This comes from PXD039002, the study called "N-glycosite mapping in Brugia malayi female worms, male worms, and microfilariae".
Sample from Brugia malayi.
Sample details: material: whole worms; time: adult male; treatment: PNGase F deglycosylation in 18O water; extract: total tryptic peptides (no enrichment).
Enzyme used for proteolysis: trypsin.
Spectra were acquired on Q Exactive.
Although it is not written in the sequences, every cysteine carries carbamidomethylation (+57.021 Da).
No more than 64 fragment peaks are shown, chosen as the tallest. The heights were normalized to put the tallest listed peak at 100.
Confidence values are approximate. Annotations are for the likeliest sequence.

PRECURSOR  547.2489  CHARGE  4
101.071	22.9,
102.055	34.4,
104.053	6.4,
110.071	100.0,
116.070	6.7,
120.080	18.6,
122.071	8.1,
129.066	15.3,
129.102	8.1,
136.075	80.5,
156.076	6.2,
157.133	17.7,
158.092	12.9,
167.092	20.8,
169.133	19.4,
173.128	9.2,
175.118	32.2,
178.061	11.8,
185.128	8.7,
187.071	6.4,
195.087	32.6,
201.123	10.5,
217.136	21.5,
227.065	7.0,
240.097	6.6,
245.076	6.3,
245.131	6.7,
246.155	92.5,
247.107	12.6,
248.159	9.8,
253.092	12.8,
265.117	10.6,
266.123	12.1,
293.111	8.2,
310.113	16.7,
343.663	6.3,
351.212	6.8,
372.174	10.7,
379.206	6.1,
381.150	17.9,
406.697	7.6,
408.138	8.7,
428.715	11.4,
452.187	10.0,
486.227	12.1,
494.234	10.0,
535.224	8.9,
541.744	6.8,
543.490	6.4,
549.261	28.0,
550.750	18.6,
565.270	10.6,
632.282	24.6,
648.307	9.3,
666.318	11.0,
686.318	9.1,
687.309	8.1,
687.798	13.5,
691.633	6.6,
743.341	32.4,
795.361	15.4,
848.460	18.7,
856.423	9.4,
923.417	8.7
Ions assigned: 101.071 imm Q, 102.055 imm E, 110.071 imm H, 129.066 int AG, 136.075 imm Y, 157.133 a2, 158.092 y1-NH3, 167.092 int GH-CO, 175.118 y1, 185.128 b2, 187.071 int DA, 195.087 int GH, 227.065 int ED-H2O, 245.076 int ED, 246.155 y2, 253.092 int HD, 265.117 int YE-CO, 266.123 int AGH, 293.111 int YE, 310.113 int GHD, 343.663 y6^2, 351.212 a4, 372.174 y7^2, 379.206 b4, 381.150 int AGHD, 408.138 int YED, 428.715 y8^2, 486.227 y9^2, 494.234 b5, 541.744 y10-H2O^2, 549.261 y5, 550.750 y10^2, 565.270 b6, 632.282 y11^2, 648.307 b7-H2O, 666.318 b7, 686.318 y6, 687.309 y12-H2O^2, 687.798 y12-NH3^2, 691.633 y19^3, 743.341 y7, 795.361 b8, 856.423 y8, 923.417 b9
Candidates:
1. LAGHDATEQYEDIGHSTDAR	99%
PTMs: none | Precursor mass error: -0.3 ppm | Share of listed intensity explained: 80% | Bonds covered: 16 of 19 | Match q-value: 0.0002